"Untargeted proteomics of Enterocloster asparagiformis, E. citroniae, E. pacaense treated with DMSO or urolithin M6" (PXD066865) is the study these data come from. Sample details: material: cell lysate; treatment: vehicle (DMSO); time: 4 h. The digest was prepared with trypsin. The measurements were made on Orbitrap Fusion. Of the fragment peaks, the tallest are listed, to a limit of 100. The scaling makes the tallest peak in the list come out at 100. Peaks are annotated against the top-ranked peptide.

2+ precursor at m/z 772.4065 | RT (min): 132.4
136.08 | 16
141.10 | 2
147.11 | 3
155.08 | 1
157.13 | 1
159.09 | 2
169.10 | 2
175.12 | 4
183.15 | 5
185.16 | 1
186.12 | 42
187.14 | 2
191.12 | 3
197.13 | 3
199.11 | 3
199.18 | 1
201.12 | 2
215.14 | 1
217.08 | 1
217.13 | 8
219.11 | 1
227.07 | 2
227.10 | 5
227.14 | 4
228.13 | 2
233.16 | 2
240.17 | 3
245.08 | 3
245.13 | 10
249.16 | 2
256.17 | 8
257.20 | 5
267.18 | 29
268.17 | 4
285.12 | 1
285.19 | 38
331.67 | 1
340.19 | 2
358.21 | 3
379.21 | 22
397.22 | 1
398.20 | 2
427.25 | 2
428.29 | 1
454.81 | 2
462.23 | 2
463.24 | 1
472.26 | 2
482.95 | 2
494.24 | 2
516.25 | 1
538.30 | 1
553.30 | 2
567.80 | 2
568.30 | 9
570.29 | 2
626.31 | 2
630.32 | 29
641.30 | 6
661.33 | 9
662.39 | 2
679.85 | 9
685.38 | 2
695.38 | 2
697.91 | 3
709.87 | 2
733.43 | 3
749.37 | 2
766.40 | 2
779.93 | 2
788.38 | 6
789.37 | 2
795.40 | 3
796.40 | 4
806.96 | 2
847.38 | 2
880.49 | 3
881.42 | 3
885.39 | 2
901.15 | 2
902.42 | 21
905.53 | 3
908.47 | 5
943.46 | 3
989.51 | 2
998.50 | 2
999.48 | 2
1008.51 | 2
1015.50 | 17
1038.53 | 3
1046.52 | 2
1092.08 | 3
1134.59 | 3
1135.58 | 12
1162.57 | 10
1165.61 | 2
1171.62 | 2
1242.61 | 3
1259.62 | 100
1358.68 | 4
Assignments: y1 = 175.12 | y3 = 379.21 | y4 = 494.24 | y5 = 641.30 | y6 = 788.38 | y7 = 902.42 | y8 = 1015.50 | y9 = 1162.57 | y10 = 1259.62 | y10^2 = 630.32 | y11 = 1358.68 | y11^2 = 679.85 | b2 = 186.12 | b3 = 285.19 | b10 = 1165.61 | y7-17 = 885.39 | y10-17 = 1242.61 | b2-17 = 169.10 | b3-18 = 267.18 | b3-17 = 268.17 | a3 = 257.20 | internal VP = 197.13 | internal PF-28 = 217.13 | internal IN = 228.13 | internal PF = 245.13 | internal PFI = 358.21 | internal PFIN = 472.26
Interpretation: GKVPFINFFDGFR
Confidence: 99%
PTMs: none; Elemental formula: C76H106N18O17; Calculated mass: 1542.7983 Da; Explained intensity: 65%; Measured neutral mass: 1542.798 Da; Order taken from the database: G1-K2, G11-F12